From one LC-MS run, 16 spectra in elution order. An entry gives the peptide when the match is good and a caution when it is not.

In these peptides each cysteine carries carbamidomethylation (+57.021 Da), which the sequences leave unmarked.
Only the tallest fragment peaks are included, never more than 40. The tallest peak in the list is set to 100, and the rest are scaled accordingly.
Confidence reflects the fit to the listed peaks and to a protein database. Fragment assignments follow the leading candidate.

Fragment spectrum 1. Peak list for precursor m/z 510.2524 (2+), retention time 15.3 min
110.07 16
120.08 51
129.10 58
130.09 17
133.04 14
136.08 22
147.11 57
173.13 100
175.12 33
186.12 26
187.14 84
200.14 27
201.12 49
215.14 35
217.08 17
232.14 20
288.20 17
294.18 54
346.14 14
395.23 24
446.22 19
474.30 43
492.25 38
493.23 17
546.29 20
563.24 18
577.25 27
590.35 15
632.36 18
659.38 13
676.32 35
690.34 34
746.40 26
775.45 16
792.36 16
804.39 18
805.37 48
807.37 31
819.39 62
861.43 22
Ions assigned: 175.12 y(1) | 288.20 y(2) | 474.30 y(4) | 775.45 y(7) | 217.08 a(2)
Potential peptides:
#1 EDDSVSVIR, fair, 65%

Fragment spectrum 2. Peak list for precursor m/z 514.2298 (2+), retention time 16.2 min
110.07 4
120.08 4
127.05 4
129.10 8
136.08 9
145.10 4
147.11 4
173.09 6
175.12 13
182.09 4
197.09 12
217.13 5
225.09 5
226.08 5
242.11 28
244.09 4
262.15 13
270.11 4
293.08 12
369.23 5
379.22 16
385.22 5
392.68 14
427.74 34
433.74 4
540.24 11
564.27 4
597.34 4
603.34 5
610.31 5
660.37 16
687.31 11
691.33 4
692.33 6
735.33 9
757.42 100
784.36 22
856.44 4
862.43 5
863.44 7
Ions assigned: -
Potential peptides: no reliable match

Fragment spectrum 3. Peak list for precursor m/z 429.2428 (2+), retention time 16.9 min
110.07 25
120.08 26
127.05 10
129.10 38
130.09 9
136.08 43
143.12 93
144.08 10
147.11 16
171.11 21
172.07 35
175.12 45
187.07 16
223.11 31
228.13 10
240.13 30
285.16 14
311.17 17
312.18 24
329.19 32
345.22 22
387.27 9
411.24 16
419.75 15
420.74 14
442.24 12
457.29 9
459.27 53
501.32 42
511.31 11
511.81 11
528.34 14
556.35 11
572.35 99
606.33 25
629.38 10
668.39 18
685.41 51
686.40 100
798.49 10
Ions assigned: 175.12 y(1) | 345.22 y(3) | 459.27 y(4) | 572.35 y(5) | 187.07 b(2) | 442.24 y(4)-NH3 | 285.16 internal-NAV
Potential peptides:
#1 EGVLNAVR, good, 85%
PTMs: none
Elemental formula: C36H64N12O12
Theoretical neutral mass: 856.4767 Da
Explained intensity: 24%
Probable second peptide in the scan: TM(ox)QLLEVKPGR/3 at m/z 429.91, with 329.19 y(3) | 457.29 y(4) | 556.35 y(5) | 798.49 y(7)

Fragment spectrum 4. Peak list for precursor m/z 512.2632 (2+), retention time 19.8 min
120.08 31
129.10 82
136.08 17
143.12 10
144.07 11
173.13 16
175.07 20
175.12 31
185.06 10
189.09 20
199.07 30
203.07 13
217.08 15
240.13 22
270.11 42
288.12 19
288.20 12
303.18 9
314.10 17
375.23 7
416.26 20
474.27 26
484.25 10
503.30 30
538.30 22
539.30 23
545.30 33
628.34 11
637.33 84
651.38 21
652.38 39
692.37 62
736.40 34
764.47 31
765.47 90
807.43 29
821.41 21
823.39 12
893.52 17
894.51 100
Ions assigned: 175.12 y(1) | 288.20 y(2) | 474.27 y(4) | 637.33 y(5) | 736.40 y(6) | 807.43 y(7) | 217.08 b(2) | 288.12 b(3) | 199.07 b(2)-H2O | 270.11 b(3)-H2O | 189.09 a(2) | 136.08 immonium Y
Potential peptides:
#1 DTAVYGELR, good, 90%
PTMs: none
Elemental formula: C44H70N12O16
Theoretical neutral mass: 1022.5033 Da
Explained intensity: 31%
Probable second peptide in the scan: DSEFELQR/2 at m/z 512.24, with 203.07 b(2) | 303.18 y(2) | 416.26 y(3) | 545.30 y(4) | 692.37 y(5) | 821.41 y(6)

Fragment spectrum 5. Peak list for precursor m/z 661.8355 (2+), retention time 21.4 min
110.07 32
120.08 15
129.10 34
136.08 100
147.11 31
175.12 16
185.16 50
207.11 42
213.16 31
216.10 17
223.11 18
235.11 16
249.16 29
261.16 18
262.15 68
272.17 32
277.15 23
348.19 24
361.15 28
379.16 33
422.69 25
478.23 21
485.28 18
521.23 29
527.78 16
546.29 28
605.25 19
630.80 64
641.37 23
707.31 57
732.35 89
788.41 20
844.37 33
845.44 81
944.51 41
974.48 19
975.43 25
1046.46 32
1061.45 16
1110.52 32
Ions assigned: 175.12 y(1) | 262.15 y(2) | 974.48 b(10)
Potential peptides:
#1 KRTAVGGSGCSSR, speculative, 30%
#2 YSNILAFDHSR, speculative, 15%
More than one sequence is compatible with the scan.
Probable second peptide in the scan: IYAMHWGSDSR/2 at m/z 661.80, with 277.15 b(2) | 348.19 b(3) | 521.23 y(5) | 707.31 y(6) | 844.37 y(7) | 1061.45 b(9)

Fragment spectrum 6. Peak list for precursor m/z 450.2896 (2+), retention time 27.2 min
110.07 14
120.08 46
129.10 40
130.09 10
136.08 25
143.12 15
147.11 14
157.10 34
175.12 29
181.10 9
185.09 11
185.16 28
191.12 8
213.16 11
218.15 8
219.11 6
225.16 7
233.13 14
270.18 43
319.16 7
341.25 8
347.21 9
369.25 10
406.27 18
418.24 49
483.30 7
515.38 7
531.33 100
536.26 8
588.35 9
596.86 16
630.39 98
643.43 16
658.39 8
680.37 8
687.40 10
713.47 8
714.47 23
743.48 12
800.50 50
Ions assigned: -
Potential peptides: unknown

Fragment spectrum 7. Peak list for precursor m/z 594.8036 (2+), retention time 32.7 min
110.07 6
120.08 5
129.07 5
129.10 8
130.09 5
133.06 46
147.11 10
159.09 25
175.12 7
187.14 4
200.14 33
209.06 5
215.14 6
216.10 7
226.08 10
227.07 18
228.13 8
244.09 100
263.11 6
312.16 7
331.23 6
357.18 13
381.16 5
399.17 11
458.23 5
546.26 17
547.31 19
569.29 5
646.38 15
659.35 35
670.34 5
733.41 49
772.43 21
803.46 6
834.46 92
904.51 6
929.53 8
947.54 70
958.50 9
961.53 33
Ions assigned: 175.12 y(1) | 546.26 y(4) | 659.35 y(5) | 772.43 y(6) | 958.50 y(7) | 399.17 b(3)-H2O | 159.09 immonium W
Potential peptides:
#1 ETWLLENQR, good, 95%
PTMs: none
Elemental formula: C52H81N15O17
Theoretical neutral mass: 1187.5935 Da
Explained intensity: 17%

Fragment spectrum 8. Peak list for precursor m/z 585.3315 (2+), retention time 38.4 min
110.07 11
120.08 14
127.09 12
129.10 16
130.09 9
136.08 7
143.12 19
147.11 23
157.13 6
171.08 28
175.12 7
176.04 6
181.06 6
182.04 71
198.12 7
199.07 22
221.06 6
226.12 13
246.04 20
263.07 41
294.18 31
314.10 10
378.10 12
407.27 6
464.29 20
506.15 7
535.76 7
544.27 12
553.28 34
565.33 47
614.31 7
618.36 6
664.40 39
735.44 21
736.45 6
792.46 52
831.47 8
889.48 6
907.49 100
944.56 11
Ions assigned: -
Potential peptides: no reliable match
A peptide near this m/z would explain some peaks: DM(ox)DGAVTGLFK/2 at m/z 585.28, with 147.11 y(1) | 263.07 b(2) | 294.18 y(2) | 378.10 b(3) | 407.27 y(3) | 464.29 y(4) | 506.15 b(5) | 565.33 y(5) | 664.40 y(6) | 735.44 y(7) | 792.46 y(8) | 907.49 y(9)

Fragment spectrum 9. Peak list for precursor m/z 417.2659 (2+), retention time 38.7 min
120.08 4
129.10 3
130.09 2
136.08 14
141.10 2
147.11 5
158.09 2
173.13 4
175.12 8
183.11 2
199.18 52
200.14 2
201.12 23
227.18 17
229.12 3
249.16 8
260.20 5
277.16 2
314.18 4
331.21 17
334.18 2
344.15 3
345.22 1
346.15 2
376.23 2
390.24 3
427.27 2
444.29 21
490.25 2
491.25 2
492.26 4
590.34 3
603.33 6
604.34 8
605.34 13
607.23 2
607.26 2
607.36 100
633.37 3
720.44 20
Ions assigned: 175.12 y(1) | 331.21 y(3) | 444.29 y(4) | 607.36 y(5) | 720.44 y(6) | 227.18 b(2) | 390.24 b(3) | 158.09 y(1)-NH3 | 314.18 y(3)-NH3 | 427.27 y(4)-NH3 | 590.34 y(5)-NH3 | 199.18 a(2) | 249.16 internal-LY-CO | 277.16 internal-LY | 136.08 immonium Y
Potential peptides:
#1 LLYLGVR, fair, 80%

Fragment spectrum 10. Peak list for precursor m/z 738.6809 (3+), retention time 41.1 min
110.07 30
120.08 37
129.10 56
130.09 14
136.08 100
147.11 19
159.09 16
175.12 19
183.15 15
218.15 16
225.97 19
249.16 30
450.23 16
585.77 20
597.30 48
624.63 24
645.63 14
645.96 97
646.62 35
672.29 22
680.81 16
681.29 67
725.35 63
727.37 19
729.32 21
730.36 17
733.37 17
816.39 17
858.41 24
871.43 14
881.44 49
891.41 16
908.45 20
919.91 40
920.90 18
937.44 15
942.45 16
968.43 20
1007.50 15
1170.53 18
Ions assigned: 175.12 y(1) | 450.23 y(4) | 597.30 y(5) | 725.35 y(6) | 881.44 y(8) | 908.45 b(7) | 1170.53 b(9) | 585.77 b(9)²⁺ | 968.43 b(16)-NH3²⁺ | 110.07 immonium H | 120.08 immonium F | 136.08 immonium Y | 159.09 immonium W
Potential peptides:
#1 LLTHWEQM(ox)DYGVQFTSSR, good, 90%
PTMs: oxidation on M8
Elemental formula: C98H144N26O31S
Theoretical neutral mass: 2213.0212 Da
Explained intensity: 40%

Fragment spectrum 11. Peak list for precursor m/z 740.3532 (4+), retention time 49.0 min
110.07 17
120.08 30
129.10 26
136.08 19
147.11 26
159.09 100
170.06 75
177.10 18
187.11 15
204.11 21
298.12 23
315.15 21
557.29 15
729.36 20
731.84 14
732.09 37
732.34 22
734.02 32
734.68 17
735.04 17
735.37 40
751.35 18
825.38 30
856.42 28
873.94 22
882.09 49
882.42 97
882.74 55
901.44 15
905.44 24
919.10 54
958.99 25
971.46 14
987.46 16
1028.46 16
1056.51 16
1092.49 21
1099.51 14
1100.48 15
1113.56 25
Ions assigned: 147.11 y(1) | 1113.56 y(10) | 557.29 y(10)²⁺ | 987.46 y(18)²⁺ | 1099.51 y(20)²⁺ | 825.38 y(22)³⁺ | 882.09 y(24)³⁺ | 315.15 b(2) | 129.10 y(1)-H2O | 298.12 b(2)-NH3 | 110.07 immonium H | 120.08 immonium F | 136.08 immonium Y | 159.09 immonium W | 882.42 y(24)³⁺ iso1
Potential peptides:
#1 WQGIYLSHDNDCSGVIGSHELPQAFK, tentative, 60%

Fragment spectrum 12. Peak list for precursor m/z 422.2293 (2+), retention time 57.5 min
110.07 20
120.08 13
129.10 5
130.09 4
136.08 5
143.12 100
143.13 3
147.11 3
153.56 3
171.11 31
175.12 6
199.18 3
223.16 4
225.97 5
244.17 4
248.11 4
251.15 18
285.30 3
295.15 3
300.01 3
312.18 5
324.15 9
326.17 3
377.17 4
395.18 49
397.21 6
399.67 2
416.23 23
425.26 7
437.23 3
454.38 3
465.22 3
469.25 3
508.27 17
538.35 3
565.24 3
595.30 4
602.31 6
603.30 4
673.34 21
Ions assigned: -
Potential peptides: not identified

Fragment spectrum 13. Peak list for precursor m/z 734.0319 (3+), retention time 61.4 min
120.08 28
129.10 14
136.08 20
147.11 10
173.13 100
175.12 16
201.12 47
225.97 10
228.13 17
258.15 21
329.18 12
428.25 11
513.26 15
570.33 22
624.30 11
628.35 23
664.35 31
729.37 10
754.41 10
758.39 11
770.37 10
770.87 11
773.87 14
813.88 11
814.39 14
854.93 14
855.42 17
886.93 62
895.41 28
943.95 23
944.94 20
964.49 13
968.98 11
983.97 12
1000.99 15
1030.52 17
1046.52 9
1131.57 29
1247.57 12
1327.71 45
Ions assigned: 175.12 y(1) | 628.35 y(5) | 1247.57 y(10) | 624.30 y(10)²⁺ | 773.87 y(12)²⁺ | 886.93 y(14)²⁺ | 943.95 y(15)²⁺ | 201.12 b(2) | 428.25 b(4) | 854.93 y(14)-CH4SO²⁺ | 173.13 a(2) | 228.13 internal-IN | 120.08 immonium F
Potential peptides:
#1 SIINPEWLHM(ox)FSTPEVQR, good, 90%
PTMs: oxidation on M10
Elemental formula: C99H150N26O29S
Theoretical neutral mass: 2199.0783 Da
Explained intensity: 46%

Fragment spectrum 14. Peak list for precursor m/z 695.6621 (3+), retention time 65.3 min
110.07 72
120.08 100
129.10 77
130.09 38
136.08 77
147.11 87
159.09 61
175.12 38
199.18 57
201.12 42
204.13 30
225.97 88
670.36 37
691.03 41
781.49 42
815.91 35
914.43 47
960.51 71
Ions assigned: -
Potential peptides: no confident match

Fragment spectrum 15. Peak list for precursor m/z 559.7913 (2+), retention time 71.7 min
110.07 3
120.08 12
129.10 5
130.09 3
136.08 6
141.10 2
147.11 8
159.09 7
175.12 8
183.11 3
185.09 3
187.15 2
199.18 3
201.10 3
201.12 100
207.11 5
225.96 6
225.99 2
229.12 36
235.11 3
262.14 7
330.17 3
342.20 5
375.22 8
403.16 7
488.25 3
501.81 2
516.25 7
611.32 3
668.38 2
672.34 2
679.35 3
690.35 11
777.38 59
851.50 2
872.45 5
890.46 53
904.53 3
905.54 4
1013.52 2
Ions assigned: 147.11 y(1) | 262.14 y(2) | 375.22 y(3) | 690.35 y(5) | 777.38 y(6) | 890.46 y(7) | 229.12 b(2) | 342.20 b(3) | 129.10 y(1)-H2O | 130.09 y(1)-NH3 | 672.34 y(5)-H2O | 872.45 y(7)-H2O | 201.12 a(2) | 330.17 internal-LSE | 403.16 internal-SEW | 516.25 internal-LSEW | 159.09 immonium W
Potential peptides:
#1 DLLSEWLDK, good, 95%
PTMs: none
Elemental formula: C51H79N11O17
Theoretical neutral mass: 1117.5655 Da
Explained intensity: 79%

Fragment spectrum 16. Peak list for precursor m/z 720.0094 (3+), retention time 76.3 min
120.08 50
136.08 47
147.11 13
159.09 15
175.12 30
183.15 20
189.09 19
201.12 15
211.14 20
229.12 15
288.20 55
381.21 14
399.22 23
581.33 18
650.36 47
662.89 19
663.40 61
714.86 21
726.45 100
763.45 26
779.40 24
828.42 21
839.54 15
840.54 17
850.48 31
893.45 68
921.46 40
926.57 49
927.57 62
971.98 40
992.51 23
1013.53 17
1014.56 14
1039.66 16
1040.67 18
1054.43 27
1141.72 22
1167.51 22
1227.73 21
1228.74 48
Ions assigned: -
Potential peptides: no reliable match

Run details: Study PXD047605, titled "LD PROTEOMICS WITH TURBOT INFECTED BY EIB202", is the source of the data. Material from Scophthalmus maximus was analysed. Conditions of this sample: material: liver lipid droplets; time: 48 hours post-injection; treatment: PBS injection (control). The digest was prepared with trypsin. Fragment spectra were generated by HCD and measured on Q Exactive HF.